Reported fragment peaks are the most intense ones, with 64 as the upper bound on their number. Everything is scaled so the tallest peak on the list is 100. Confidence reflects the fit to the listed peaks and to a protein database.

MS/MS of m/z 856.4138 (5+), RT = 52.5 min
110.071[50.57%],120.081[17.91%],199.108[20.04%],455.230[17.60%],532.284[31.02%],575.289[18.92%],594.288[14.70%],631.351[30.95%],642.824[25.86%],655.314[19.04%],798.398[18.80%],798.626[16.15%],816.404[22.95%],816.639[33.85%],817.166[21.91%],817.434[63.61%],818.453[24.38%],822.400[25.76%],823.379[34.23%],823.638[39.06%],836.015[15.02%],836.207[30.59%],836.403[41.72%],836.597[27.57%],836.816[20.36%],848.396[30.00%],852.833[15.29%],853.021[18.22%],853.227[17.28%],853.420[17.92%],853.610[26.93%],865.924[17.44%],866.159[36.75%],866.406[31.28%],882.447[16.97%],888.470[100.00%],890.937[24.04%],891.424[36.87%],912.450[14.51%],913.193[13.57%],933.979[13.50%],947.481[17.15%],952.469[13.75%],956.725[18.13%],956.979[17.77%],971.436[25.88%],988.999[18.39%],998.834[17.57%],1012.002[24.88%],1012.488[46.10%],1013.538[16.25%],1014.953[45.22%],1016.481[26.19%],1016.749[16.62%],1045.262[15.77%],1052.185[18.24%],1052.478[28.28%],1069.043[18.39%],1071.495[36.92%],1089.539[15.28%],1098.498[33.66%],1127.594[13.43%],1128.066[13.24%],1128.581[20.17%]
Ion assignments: imm. H (110.071); imm. F (120.081); b2 (199.108); b4 (455.230); y5 (532.284); b11^2+ (575.289); y6 (631.351); y11^2+ (642.824); b12^2+ (655.314); y7 (817.434); y8 (888.470); y17^2+ (971.436); b10 (1012.488); y18^2+ (1014.953); y19^2+ (1071.495)
Match: TPQQGAQTSLHC[Carbamidomethyl]ALTEGLEILSGNHFSDC[Carbamidomethyl]HVAWVSAQAR picked at isotope +1 (probable)
Modified residues: carbamidomethylation on C12 and carbamidomethylation on C29
Elemental formula: C182H282N56O60S2
Theoretical neutral mass: 4276.0178 Da
Explained intensity: 34%
Protein: Retinol dehydrogenase 11 (RDH11, Q8TC12)
Residues: 259-297
Species: Homo sapiens
Order not fixed by the main ion series: T1-P2, G5-L10, A13-I20, G23-D28, C29-V31, S35-R39

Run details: Species of origin: Homo sapiens. The digest was prepared with trypsin. Peptide fragmentation: HCD.